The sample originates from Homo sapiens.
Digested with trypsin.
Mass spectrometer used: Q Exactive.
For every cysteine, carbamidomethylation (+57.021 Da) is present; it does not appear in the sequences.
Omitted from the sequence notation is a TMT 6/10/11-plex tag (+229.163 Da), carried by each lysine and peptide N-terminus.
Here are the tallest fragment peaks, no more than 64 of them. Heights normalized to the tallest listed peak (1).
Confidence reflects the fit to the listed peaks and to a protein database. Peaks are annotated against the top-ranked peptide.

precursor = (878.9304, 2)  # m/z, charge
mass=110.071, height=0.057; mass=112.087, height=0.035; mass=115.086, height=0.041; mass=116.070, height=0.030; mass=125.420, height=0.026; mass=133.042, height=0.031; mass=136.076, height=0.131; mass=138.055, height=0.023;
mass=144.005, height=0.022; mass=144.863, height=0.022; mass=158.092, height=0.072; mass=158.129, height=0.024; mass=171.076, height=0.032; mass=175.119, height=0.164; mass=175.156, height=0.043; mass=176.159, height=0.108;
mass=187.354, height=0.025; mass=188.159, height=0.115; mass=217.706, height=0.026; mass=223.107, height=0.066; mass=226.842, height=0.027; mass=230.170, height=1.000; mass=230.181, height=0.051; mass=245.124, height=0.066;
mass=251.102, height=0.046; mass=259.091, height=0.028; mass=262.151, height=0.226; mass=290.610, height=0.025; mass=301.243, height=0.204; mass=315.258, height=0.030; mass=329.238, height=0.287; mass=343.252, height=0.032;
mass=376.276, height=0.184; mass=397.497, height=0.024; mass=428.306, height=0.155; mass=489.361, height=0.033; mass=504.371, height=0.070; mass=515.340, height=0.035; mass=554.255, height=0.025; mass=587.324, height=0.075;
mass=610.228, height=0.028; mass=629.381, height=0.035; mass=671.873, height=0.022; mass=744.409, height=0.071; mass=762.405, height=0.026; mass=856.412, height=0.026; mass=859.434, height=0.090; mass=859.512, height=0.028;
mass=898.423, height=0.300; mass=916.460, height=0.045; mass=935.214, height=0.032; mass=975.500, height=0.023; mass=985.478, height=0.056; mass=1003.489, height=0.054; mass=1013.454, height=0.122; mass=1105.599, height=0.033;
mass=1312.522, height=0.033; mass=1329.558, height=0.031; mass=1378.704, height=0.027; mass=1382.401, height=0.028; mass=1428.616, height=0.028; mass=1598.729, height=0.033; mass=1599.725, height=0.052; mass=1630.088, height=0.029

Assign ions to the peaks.
  175.119 y1 +R
  262.151 y2 +S
  554.255 y4 +YE
  898.423 y8
  1013.454 y9 +D
  1329.558 y12 +SND
  1428.616 y13 +V
  329.238 b1 +V
  428.306 b2 +V
  515.340 b3 +S
  629.381 b4 +N
  744.409 b5 +D
  859.434 b6 +D
  916.460 b7 +G
  1003.489 b8 +S
  158.092 y1-NH3
  245.124 y2-NH3
  1312.522 y12-NH3
  985.478 b8-H2O
  301.243 a1
  223.107 internal-SY-CO
  251.102 internal-SY
  112.087 imm(R-NH3)
  136.076 imm(Y)
  230.170 cleaved tag

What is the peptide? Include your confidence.
VVSNDDGSISYESR
Conf.: 0.99

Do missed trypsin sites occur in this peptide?
No missed sites.

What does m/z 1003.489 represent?
The ion at m/z 1003.489 is b8, corresponding to the first 8 residues (VVSNDDGS), charge 1+.

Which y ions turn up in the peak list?
y1, y2, y4, y8, y9, y12 and y13.